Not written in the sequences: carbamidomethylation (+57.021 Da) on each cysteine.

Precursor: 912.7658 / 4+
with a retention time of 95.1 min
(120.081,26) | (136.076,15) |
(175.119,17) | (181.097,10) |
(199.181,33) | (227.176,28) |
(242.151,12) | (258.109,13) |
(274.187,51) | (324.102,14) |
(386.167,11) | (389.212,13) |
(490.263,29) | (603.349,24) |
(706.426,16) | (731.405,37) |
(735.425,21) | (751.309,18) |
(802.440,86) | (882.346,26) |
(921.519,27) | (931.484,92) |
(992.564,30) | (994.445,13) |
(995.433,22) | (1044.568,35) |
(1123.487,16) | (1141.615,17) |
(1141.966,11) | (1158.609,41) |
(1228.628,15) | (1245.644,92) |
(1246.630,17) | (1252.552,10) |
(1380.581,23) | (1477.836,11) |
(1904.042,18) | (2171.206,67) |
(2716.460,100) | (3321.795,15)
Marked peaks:
- F immonium, 120.08
- a2, 199.18
- b2, 227.18
- y7, 735.43
- y9, 921.52
- y10, 992.56
- b14, 1477.84
- y18, 1904.04
- y21, 2171.21
- y26, 2716.46
Top hit: LLVTLAAHLPAEFTPAVHASLDKFLASVSTVLTSK
Assignment confidence: low

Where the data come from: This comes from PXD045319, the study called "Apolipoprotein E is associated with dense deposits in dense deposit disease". Sample species: Homo sapiens. Sample details: material: laser-microdissected glomeruli (FFPE kidney biopsy). Protein digestion was performed with trypsin.